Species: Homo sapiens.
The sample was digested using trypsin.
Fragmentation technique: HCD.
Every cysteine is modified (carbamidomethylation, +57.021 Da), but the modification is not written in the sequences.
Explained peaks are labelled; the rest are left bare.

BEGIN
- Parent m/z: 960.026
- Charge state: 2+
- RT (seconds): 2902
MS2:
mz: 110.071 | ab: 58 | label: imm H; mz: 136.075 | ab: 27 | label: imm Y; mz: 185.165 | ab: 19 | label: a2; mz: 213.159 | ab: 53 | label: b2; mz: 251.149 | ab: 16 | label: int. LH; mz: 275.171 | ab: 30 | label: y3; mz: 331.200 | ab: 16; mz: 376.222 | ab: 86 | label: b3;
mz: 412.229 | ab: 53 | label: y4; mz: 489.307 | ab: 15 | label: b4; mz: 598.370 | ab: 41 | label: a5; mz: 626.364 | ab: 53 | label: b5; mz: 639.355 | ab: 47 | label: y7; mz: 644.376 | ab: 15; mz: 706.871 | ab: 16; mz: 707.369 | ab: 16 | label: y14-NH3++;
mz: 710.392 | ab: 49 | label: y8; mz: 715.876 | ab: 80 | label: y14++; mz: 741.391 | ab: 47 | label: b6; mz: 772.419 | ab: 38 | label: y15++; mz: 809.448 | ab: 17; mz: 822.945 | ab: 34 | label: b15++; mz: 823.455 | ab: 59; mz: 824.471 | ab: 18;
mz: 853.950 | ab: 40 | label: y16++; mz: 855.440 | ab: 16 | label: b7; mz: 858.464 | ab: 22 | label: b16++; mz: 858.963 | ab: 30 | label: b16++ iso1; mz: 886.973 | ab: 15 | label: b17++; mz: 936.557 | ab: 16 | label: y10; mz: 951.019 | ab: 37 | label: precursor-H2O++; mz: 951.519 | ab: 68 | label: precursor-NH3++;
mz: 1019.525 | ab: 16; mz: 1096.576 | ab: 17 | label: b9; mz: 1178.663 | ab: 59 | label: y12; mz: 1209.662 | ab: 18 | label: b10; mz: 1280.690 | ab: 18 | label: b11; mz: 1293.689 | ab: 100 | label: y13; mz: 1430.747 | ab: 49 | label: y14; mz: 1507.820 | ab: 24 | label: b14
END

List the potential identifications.
VLYLHN(deam)NQLLAGGLHAGK, near certain

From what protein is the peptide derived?
Interleukin-36 receptor antagonist protein (IL36RN, Q9UBH0), residues 18 to 35.

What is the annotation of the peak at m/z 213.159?
Identity of m/z 213.159: b2 - the first 2 residues (VL), charge 1+.